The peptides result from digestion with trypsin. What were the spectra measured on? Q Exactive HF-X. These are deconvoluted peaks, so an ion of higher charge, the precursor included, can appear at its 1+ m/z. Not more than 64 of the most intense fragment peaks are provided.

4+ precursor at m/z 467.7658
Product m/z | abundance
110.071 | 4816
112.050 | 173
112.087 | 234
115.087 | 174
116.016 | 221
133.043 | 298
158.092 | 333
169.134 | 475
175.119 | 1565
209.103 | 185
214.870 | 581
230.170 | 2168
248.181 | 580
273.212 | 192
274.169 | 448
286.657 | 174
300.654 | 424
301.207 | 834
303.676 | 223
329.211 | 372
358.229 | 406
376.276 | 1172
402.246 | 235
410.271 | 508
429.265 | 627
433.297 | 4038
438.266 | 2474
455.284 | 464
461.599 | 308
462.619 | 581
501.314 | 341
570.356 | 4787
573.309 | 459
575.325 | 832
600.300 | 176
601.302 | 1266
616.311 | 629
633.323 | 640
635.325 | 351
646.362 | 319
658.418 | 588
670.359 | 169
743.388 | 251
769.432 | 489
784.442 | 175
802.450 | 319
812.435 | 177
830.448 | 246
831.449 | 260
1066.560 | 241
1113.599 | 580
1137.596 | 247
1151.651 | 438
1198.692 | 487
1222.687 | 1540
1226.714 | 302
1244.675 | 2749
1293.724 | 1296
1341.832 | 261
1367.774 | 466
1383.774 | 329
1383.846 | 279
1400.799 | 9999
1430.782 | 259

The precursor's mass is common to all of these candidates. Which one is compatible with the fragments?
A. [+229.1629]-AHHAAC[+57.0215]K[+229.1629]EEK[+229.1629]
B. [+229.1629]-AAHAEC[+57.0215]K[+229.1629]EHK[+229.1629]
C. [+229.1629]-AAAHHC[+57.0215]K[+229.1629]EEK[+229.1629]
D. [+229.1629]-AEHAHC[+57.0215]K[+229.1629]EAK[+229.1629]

(A)
b and y ions matched to peaks: 9 for A, 2 for B, 3 for C and 2 for D.

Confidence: 0.99
Marked peaks:
mz,ion
110.071,H immonium
133.043,C(cam) immonium
230.170,whole tag
273.212,a1
301.207,b1
376.276,y1
410.271,a2
438.266,b2
575.325,b3
646.362,b4
1151.651,y5
1222.687,y6
1293.724,y7
1430.782,y8